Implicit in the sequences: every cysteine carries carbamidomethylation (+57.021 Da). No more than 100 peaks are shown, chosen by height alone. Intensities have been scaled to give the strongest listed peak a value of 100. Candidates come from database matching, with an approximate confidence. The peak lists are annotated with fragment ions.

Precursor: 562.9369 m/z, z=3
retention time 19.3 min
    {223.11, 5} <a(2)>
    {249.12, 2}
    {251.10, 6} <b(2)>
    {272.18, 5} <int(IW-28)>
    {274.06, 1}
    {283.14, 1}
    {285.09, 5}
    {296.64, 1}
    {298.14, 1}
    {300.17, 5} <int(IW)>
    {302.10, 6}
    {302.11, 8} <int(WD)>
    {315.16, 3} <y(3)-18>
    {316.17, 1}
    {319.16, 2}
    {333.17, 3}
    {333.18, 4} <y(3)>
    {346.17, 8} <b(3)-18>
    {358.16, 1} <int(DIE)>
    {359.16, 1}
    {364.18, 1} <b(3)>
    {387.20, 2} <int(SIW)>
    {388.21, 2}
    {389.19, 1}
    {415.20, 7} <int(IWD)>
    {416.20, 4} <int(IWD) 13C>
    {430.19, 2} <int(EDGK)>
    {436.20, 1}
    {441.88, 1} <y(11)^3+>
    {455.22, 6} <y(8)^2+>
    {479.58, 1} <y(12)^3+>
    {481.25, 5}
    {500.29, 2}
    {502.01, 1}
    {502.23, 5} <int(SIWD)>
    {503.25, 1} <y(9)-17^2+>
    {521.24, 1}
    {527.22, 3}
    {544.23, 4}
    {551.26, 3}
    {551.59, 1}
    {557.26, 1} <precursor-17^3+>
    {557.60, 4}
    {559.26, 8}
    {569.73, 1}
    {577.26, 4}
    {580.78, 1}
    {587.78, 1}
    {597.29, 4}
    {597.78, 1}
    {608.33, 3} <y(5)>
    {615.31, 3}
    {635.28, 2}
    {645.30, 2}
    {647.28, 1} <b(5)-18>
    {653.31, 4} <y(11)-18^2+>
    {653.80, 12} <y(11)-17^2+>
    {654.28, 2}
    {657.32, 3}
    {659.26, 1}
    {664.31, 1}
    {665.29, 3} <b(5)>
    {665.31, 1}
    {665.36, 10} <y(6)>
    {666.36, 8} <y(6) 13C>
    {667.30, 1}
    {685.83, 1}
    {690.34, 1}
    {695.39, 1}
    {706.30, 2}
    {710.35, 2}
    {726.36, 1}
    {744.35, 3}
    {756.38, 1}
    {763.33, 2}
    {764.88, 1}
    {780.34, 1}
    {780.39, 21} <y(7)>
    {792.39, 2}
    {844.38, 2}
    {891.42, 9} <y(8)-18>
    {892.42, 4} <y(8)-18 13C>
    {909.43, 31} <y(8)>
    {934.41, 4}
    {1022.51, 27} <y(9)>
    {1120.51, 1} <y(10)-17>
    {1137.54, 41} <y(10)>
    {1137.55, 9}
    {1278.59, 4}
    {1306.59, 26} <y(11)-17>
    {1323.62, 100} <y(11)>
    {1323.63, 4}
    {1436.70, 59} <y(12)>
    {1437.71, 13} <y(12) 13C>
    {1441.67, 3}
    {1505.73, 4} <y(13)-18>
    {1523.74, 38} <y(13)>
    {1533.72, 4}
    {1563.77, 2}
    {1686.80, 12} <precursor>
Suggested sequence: YSIWDIEDGKFEGK (0.99)
Formula: C78H111N17O25 | Calculated mass: 1685.7937 Da | Share of listed intensity explained: 78% | Bonds covered: 10 of 13 | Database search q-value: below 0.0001 | Protein: Signal peptidase complex subunit 3 (SPC3, Q12133) | Residues: 135-148 | Organism: Saccharomyces cerevisiae | Precursor neutral mass: 1685.789 Da | Stretches of unproven order: K10-F11, E12-K14

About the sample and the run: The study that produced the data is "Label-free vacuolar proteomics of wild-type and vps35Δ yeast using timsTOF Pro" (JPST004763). In terms of species, the sample is from Saccharomyces cerevisiae. Conditions of this sample: strain: BY4741; material: isolated vacuoles; genotype: vps35 deletion; time: stationary phase. Peptides were produced with trypsin as the protease. Instrument = timsTOF Pro.